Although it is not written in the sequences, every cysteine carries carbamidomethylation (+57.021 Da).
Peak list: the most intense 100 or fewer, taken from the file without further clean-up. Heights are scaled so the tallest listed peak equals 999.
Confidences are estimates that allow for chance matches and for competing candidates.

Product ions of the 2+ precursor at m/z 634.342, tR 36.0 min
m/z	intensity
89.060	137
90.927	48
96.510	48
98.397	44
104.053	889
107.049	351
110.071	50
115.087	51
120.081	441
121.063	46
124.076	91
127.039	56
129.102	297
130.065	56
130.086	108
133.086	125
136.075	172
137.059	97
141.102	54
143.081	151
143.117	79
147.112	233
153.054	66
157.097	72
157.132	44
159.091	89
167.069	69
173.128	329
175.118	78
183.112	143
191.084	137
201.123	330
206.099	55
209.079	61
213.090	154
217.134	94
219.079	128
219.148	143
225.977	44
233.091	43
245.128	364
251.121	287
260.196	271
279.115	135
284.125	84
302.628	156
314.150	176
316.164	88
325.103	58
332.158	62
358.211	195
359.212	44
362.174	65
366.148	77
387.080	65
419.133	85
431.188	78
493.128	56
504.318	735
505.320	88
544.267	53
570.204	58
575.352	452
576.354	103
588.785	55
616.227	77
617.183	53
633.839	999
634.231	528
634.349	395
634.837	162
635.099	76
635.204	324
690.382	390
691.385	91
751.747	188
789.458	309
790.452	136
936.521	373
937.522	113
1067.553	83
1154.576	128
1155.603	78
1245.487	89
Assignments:
immonium M 104.053
immonium F 120.081
y1-H2O 129.102
y1-NH3 130.086
y1 147.112
a2 173.128
b2-H2O 183.112
internal-SM-CO 191.084
b2 201.123
internal-PF-CO 217.134
internal-SM 219.079
internal-PF 245.128
internal-MF-CO 251.121
y2 260.196
internal-MF 279.115
internal-DAP 284.125
b3-H2O 314.150
internal-APF 316.164
b3 332.158
internal-PFI 358.211
internal-PFI iso1 359.212
internal-FVD 362.174
internal-SMF 366.148
internal-DAPF 431.188
y4 504.318
y4 iso1 505.320
y5 575.352
y5 iso1 576.354
y6 690.382
y6 iso1 691.385
y7 789.458
y8 936.521
y8 iso1 937.522
y9 1067.553
y10 1154.576
Peptide: ISMFVDAPFIK (99%)
Modified residues: none | Formula: C61H94N12O15S | Calculated monoisotopic mass: 1266.6682 Da | Intensity explained: 56% | Source protein: ATP-dependent protease ATPase subunit ClpY (PF3D7_0907400, Q8I377) | Neutral mass: 1266.669 Da | Residues the ladder does not order: P8-F9

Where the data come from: In terms of species, the sample is from Plasmodium falciparum 3D7. Recorded for this sample: treatment: Myc-Trap immunoprecipitation; extract: anti-Myc immunoprecipitate eluate. Protease for the digest: trypsin. Fragment spectra were generated by HCD and measured on Q Exactive HF.